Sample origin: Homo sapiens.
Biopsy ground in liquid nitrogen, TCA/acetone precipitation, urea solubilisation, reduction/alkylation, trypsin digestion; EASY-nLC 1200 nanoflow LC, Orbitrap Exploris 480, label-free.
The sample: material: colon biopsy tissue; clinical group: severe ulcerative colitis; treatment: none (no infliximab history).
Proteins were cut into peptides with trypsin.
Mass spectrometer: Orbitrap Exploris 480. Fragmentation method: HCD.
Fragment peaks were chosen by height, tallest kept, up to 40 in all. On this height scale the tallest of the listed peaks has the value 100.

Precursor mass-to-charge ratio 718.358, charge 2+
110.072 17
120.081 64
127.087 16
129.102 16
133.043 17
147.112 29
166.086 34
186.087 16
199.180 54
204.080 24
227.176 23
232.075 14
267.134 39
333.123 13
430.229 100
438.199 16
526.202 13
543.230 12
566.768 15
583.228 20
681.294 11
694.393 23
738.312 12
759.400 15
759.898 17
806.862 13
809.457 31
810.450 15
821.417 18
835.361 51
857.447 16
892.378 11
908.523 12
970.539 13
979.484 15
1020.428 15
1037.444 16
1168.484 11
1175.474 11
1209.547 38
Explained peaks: y1 +K at 147.11 | y4 +PGE at 430.23 | y7 +FMI at 821.42 | y9 +GT at 979.48 | y11 +DD at 1209.55 | b2 +LL at 227.18 | y1-H2O at 129.10 | a2 at 199.18 | imm F at 120.08
Leading candidate: LLDDGTFMIPGEK, high
Calculated mass: 1434.7065 Da
Explained intensity: 39%
Cleavages seen: 5 of 12
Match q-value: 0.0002
Measured neutral mass: 1434.701 Da
Order not fixed by the main ion series: G5-T6, F7-I9, P10-E12